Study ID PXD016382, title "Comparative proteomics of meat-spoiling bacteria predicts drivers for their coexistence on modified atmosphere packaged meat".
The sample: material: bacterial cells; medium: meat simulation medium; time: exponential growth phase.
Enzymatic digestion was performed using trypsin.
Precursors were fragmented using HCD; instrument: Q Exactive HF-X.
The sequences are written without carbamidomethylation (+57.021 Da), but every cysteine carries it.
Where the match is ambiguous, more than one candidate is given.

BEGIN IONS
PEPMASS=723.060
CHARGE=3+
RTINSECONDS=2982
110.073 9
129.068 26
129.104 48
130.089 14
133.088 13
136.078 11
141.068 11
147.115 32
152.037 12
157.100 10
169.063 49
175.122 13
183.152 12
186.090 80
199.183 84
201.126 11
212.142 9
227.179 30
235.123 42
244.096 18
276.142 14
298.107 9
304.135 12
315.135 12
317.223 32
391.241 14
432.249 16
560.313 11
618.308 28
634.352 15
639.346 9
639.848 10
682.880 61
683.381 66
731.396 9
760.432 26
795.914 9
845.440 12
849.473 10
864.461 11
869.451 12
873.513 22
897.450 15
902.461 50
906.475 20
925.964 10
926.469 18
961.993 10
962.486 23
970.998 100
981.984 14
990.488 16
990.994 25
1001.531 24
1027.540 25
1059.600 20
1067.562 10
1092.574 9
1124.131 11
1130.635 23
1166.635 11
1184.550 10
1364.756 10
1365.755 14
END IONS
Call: IIENNRPETVVGNLWQER (0.99)
Bond coverage: 10 of 17 | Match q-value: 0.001 | Observed mass: 2166.158 Da | Stretches of unproven order: N4-T9, W15-E17
Annotated peaks:
970.998 y16^2
199.183 a2
902.461 y7
227.179 b2
618.308 y4
1027.540 y17^2
1001.531 y8
962.486 y16-17^2
906.475 y15^2
175.122 y1
845.440 y6
1166.635 b10
1067.562 b9
961.993 y16-18^2
731.396 y5
Likely co-fragmented peptide: GVM[Oxidation]KPIPTLYRPLQSVDIDTKEPFK (4+, m/z 722.91): y1 147.115, b2 157.100, b3 304.135, y3 391.241, y7 864.461, y9 1092.574